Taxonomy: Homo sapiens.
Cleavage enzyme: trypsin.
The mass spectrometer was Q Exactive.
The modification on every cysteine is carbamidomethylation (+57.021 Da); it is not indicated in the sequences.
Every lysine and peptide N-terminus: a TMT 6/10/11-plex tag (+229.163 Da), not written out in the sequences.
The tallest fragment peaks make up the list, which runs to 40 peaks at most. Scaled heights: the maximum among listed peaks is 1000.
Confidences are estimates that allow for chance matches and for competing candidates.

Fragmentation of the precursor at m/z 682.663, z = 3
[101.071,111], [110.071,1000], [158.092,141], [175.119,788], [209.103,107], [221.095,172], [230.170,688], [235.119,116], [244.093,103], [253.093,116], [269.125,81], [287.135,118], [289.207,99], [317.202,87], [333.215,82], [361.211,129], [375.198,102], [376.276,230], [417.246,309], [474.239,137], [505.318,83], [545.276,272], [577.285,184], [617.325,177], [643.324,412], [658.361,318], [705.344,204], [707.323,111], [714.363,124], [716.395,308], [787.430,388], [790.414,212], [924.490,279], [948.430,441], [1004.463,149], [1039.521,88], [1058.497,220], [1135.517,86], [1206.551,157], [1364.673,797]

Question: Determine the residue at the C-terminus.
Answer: Arginine (R)

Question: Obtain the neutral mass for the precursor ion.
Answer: M = (m/z − 1.00728) × 3 = 2044.967 Da.

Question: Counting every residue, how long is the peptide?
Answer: It contains 16 residues.

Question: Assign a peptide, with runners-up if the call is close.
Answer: SM[Oxidation]QDATQDHAVLEAER
Estimated probability: 99%

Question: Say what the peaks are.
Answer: 101.071 = imm. Q | 110.071 = imm. H | 158.092 = y1-NH3 | 175.119 = y1 | 230.170 = intact tag | 287.135 = y2-NH3 | 289.207 = a1 | 317.202 = b1 | 375.198 = y3 | 617.325 = y5 | 643.324 = b4-CH4SO | 707.323 = b4 | 714.363 = b5-CH4SO | 716.395 = y6 | 787.430 = y7 | 924.490 = y8 | 1039.521 = y9 | 1058.497 = b8-CH4SO